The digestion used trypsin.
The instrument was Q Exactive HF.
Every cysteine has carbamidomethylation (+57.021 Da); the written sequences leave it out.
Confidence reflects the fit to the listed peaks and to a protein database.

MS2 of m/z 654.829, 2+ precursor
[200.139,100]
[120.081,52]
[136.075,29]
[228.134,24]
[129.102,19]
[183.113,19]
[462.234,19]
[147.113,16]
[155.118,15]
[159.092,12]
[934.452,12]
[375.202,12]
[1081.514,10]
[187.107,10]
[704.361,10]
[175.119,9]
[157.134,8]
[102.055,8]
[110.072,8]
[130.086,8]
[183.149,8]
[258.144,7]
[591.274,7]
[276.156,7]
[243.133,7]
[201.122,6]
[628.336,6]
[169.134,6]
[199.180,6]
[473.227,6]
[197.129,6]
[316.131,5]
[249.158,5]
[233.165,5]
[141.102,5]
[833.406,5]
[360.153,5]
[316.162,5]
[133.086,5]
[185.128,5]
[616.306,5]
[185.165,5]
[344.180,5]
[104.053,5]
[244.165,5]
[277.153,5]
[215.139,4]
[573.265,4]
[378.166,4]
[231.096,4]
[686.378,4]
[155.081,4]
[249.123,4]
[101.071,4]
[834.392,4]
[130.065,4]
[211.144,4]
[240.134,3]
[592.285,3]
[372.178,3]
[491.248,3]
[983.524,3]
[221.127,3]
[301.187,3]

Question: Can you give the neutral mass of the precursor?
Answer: 1307.643 Da, which is the difference m/z − 1.00728 multiplied by 2.

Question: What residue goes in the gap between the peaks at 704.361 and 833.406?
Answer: The two peaks differ by 129.045; this matches glutamate (E), residue mass 129.043.

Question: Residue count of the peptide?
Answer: A total of 10 residues.

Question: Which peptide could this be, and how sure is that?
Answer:
* NLFTELEWEK - 99%

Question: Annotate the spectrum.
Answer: 147.113 y1; 276.156 y2; 462.234 y3; 591.274 y4; 704.361 y5; 833.406 y6; 934.452 y7; 1081.514 y8; 228.134 b2; 375.202 b3; 129.102 y1-H2O; 130.086 y1-NH3; 258.144 y2-H2O; 573.265 y4-H2O; 200.139 a2; 215.139 internal-EL-CO; 221.127 internal-FT-CO; 231.096 internal-TE; 243.133 internal-EL; 249.123 internal-FT; 316.131 internal-EW; 344.180 internal-TEL; 360.153 internal-FTE-H2O; 372.178 internal-ELE; 378.166 internal-FTE; 473.227 internal-TELE; 491.248 internal-LFTE; 102.055 imm(E); 120.081 imm(F); 159.092 imm(W)

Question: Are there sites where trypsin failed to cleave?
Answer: None present.

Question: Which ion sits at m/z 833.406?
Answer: The peak at m/z 833.406 belongs to y6, i.e. the last 6 residues (ELEWEK), charge 1+.